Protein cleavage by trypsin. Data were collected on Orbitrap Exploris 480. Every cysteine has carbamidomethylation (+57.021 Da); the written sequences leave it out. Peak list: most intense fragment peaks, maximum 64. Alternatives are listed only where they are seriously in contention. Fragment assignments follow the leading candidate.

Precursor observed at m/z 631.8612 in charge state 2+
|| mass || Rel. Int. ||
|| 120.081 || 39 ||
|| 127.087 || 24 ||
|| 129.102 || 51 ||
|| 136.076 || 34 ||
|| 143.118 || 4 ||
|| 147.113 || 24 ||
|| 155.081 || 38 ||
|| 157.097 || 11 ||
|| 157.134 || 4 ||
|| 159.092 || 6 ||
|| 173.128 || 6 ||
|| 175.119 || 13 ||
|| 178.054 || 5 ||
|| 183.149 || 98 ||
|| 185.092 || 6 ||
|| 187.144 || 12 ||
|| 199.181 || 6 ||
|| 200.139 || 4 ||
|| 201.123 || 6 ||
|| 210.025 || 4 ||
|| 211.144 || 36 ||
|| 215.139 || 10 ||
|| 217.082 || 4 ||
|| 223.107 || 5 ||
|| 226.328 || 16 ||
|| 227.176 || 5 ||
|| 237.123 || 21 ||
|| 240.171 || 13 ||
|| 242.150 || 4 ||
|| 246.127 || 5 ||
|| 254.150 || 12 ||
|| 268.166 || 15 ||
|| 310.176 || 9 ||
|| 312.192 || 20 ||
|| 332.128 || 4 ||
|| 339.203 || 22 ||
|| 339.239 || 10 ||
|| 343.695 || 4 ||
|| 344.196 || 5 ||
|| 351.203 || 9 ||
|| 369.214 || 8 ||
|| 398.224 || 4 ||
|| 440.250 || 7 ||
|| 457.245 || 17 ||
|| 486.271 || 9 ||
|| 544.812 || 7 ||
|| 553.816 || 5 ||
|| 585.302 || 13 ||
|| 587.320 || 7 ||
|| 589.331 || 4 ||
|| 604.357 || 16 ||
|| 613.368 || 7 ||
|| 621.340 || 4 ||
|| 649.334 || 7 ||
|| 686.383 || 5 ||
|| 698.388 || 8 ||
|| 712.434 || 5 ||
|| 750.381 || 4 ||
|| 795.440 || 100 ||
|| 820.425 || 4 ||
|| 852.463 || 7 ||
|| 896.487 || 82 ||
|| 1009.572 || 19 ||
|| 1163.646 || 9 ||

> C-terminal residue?
Lysine (K).

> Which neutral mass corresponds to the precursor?
In daltons, 1261.708, from (m/z − 1.00728) × 2.

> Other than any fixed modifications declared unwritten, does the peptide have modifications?
The answer is no.

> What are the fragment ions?
795.440 is y_6, 183.149 is int. PI-CO, 896.487 is y_7, 129.102 is a_2, 120.081 is imm(F), 155.081 is int. GP, 211.144 is int. PI, 136.076 is imm(Y), 147.113 is y_1, 127.087 is int. GP-CO, 339.203 is int. PLQ, 312.192 is int. PIT, 1009.572 is y_8, 457.245 is y_3, 268.166 is int. GPI, 585.302 is y_4, 254.150 is b_3, 187.144 is int. IT-CO, 157.097 is b_2, 215.139 is int. IT, 486.271 is int. PLQF, 310.176 is y_2, 1163.646 is y_10, 369.214 is int. GPIT, 698.388 is y_5, 440.250 is int. TPLQ, 649.334 is int. PLQFY, 544.812 is y_9-H2O²⁺, 553.816 is y_9²⁺, 398.224 is y_6²⁺, 242.150 is int. LQ

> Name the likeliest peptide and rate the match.
- VGPITPLQFYK (99%)

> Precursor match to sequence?
Calculated m/z 631.8608 implies an error of +0.6 ppm.

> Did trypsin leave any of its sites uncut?
No, none.